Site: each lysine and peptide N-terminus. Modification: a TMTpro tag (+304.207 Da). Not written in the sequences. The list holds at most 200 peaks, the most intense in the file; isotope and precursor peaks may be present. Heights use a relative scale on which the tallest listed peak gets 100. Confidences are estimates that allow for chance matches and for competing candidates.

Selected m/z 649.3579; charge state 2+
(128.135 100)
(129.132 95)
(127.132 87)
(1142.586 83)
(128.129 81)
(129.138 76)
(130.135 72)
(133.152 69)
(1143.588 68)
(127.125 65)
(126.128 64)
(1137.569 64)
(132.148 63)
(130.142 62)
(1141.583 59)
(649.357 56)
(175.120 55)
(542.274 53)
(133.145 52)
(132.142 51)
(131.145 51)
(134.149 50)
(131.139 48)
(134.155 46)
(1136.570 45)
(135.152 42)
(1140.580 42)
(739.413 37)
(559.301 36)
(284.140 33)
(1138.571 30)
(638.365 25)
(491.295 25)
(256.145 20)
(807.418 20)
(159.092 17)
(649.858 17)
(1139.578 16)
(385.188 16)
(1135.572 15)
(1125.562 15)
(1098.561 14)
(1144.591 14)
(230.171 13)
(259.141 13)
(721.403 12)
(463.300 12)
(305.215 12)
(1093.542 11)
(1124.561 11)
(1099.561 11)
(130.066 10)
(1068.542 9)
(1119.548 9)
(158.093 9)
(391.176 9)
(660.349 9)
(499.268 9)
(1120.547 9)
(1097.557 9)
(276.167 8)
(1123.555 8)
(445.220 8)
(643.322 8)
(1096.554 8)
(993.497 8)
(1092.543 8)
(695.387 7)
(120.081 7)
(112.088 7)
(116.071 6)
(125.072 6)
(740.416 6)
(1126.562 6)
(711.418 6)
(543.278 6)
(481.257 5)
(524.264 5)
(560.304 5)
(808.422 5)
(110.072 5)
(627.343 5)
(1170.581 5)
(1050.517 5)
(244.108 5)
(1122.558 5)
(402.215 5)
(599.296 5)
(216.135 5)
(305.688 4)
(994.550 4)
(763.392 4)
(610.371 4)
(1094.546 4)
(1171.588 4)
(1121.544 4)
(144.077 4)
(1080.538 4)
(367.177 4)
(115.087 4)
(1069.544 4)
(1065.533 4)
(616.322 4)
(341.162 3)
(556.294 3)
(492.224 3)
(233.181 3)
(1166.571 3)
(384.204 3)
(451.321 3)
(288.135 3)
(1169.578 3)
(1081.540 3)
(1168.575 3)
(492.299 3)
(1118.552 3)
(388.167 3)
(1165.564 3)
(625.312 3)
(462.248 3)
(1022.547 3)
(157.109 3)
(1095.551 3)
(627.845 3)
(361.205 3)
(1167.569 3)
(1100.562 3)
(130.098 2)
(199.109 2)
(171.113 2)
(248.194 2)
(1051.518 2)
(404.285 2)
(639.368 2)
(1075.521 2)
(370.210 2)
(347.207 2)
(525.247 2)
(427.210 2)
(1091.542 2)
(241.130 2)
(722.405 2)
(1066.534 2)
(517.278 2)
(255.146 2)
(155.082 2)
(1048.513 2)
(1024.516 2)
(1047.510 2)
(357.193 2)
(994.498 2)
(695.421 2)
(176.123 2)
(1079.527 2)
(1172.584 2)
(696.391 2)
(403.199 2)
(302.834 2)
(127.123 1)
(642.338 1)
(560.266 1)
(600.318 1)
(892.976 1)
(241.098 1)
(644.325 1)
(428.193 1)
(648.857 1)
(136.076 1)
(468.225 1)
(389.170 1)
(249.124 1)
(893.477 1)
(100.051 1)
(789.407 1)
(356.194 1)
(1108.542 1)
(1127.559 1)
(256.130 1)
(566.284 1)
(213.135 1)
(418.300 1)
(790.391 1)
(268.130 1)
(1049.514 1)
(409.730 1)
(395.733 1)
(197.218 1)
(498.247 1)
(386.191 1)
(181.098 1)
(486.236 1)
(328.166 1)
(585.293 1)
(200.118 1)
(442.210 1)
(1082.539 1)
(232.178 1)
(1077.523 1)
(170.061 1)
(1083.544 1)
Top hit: WFTPWTR, high
Calculated mass: 1296.6940 Da
Share of listed intensity explained: 64%
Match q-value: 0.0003
From protein: Glutamine-dependent NAD(+) synthetase (Nadsyn1, Q711T7)
Identified fragments: Imm-R-NH3 (112.088); Imm-F (120.081); reporter ion (126.128); reporter ion (127.123); reporter ion (127.125); reporter ion (127.132); reporter ion (128.129); reporter ion (128.135); reporter ion (129.132); reporter ion (129.138); reporter ion (130.135); reporter ion (130.142); reporter ion (131.139); reporter ion (131.145); reporter ion (132.142); reporter ion (132.148); reporter ion (133.145); reporter ion (133.152); reporter ion (134.149); reporter ion (134.155); reporter ion (135.152); y1-H2O (157.109); y1-NH3 (158.093); Imm-W (159.092); y1 (175.120); y1 M+1 (176.123); y2-NH3 (259.141); y2 (276.167); tag ion (305.215); internal TPW-H2O (367.177); internal TPW (385.188); internal TPW M+1 (386.191); y3-NH3 (445.220); y3 (462.248); a1 (463.300); internal TPWT (486.236); b1 (491.295); b1 M+1 (492.299); y4-NH3 (542.274); y4-NH3 M+1 (543.278); y4 (559.301); y4 M+1 (560.304); a2 (610.371); b2 (638.365); b2 M+1 (639.368); y5-H2O (642.338); y5-NH3 (643.322); y5-NH3 M+1 (644.325); precursor²⁺ (649.357); precursor²⁺ M+1 (649.858); y5 (660.349); a3 (711.418); b3-H2O (721.403); b3-H2O M+1 (722.405); b3 (739.413); b3 M+1 (740.416); y6-H2O (789.407); y6-NH3 (790.391); y6 (807.418); y6 M+1 (808.422); a5 (994.550); b5 (1022.547)

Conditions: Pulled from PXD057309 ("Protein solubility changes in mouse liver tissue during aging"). The sample originates from Mus musculus. Sample details: run type: fraction series; material: liver; fraction: 22. For digestion, trypsin was used. The mass spectrometer used was Orbitrap Exploris 480, with HCD as the fragmentation method.